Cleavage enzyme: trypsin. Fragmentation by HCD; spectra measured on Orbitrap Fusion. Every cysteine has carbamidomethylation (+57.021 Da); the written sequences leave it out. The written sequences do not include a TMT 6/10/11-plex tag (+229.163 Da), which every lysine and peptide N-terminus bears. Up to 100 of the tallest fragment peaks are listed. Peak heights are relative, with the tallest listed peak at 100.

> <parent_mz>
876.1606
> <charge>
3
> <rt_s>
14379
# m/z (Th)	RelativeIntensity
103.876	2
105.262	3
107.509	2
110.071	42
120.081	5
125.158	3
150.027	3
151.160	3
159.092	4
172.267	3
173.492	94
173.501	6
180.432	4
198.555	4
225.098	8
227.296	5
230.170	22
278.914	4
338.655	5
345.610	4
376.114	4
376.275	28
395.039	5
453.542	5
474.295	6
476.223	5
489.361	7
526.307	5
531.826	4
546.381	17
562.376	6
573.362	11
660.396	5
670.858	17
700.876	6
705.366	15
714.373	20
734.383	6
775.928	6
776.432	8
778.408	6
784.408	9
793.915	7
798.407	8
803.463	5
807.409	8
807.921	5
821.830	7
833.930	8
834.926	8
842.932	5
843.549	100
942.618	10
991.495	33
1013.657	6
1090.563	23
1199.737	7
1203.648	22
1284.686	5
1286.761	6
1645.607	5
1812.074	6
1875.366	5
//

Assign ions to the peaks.
376.275: y1 +K, 489.361: y2 +L, 546.381: y3 +G, 843.549: y6 +PSL, 942.618: y7 +V, 1013.657: y8 +A, 1199.737: y9 +W, 1286.761: y10 +S, 474.295: b2 +ML, 573.362: b3 +V, 660.396: b4 +S, 991.495: b7 +SED, 1090.563: b8 +V, 1203.648: b9 +L, 670.858: b10(2+) +H, 714.373: b11(2+) +S, 807.409: b12(2+) +W, 842.932: b13(2+) +A, 705.366: b11-H2O(2+), 798.407: b12-H2O(2+), 833.930: b13-H2O(2+), 225.098: internal HS, 110.071: immonium H, 159.092: immonium W, 230.170: intact tag

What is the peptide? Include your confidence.
MLVSSEDVLHSWAVPSLGLK
Estimated confidence: 0.99
Runners-up: none close

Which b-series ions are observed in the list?
b2, b3, b4, b7, b8, b9, b10, b11, b12 and b13.

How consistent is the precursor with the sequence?
Error in ppm: -0.2 (calculated m/z 876.1608).